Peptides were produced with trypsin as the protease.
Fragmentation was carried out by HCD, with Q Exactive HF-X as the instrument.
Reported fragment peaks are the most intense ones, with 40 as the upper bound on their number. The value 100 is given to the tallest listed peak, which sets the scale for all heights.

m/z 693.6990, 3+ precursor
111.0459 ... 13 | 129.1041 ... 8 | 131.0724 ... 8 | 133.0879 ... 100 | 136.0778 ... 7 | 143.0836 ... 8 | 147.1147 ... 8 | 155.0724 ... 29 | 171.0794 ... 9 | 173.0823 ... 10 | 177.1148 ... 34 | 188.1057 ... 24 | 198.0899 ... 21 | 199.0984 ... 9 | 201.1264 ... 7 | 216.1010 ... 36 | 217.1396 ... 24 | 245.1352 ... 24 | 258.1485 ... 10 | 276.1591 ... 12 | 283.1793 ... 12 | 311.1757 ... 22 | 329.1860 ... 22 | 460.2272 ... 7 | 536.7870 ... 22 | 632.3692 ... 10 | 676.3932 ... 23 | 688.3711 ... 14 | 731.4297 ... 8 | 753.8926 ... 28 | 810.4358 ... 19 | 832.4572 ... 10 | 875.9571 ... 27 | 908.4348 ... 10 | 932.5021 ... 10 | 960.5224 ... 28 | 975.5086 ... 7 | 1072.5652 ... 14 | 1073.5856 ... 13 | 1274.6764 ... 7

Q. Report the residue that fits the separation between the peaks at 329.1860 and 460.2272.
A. Subtraction gives 131.0412, which matches the residue mass of methionine (M) (131.0405).

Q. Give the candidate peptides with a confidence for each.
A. NTIMIMTSNLGATALRDEK (near certain, 99%)

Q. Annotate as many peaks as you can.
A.
ion	m/z
y1-H2O	129.1041
y1	147.1147
a2	188.1057
b2-H2O	198.0899
b2	216.1010
internal-IM-CO	217.1396
internal-IM	245.1352
y2-H2O	258.1485
y2	276.1591
b3-H2O	311.1757
b3	329.1860
b4	460.2272
y13(2+)	688.3711
y14(2+)	753.8926
y15(2+)	810.4358
y7	832.4572
y16(2+)	875.9571
y17(2+)	932.5021
y9	960.5224
y12	1274.6764

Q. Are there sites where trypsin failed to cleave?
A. Cleavage did not occur after R16; the total is 1.

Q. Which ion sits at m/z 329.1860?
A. m/z: 329.1860 | Ion: b3 | Description: the first 3 residues (NTI), charge 1+